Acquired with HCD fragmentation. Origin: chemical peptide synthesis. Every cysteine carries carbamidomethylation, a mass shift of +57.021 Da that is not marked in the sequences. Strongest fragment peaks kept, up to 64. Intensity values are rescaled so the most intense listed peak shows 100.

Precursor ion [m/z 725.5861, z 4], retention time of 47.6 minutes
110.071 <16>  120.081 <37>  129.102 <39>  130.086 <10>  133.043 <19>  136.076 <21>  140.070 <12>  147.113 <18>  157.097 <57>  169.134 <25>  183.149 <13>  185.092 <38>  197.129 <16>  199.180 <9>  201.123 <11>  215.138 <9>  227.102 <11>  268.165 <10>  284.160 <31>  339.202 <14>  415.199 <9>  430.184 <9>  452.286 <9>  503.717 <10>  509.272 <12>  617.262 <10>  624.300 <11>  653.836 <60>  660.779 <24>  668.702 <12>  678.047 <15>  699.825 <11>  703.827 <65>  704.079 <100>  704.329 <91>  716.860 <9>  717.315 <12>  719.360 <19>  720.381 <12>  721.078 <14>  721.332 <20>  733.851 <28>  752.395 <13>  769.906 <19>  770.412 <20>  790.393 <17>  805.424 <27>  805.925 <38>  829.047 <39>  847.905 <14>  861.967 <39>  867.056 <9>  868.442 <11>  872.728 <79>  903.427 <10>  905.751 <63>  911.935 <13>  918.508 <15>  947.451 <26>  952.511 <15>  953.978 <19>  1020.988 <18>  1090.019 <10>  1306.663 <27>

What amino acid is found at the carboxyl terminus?
K, lysine.

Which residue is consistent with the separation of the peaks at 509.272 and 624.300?
Observed 115.028, residue mass 115.027, matched to aspartate (D).

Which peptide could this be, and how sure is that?
SPVMCFHFAQDLCPEQSLKDSFQK (confidence 99%)

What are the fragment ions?
147.11 -> y1, 509.27 -> y4, 624.30 -> y5, 752.40 -> y6, 952.51 -> y8, 1306.66 -> y11, 653.84 -> y11++, 733.85 -> y12++, 790.39 -> y13++, 847.91 -> y14++, 911.94 -> y15++, 947.45 -> y16++, 1020.99 -> y17++, 829.05 -> y20+++, 872.73 -> y21+++, 905.75 -> y22+++, 703.83 -> y23++++, 185.09 -> b2, 284.16 -> b3, 415.20 -> b4, 430.18 -> b7++, 503.72 -> b8++, 660.78 -> b11++, 717.32 -> b12++, 129.10 -> y1-H2O, 130.09 -> y1-NH3, 903.43 -> y15-NH3++, 157.10 -> a2, 721.08 -> prec-H2O++++, 721.33 -> prec-NH3++++, 169.13 -> int(PV-CO), 197.13 -> int(PV), 201.12 -> int(SL), 227.10 -> int(PE), 110.07 -> imm H, 120.08 -> imm F, 133.04 -> imm C(cam), 704.08 -> y23++++ isotope, 704.33 -> y23++++ 2nd isotope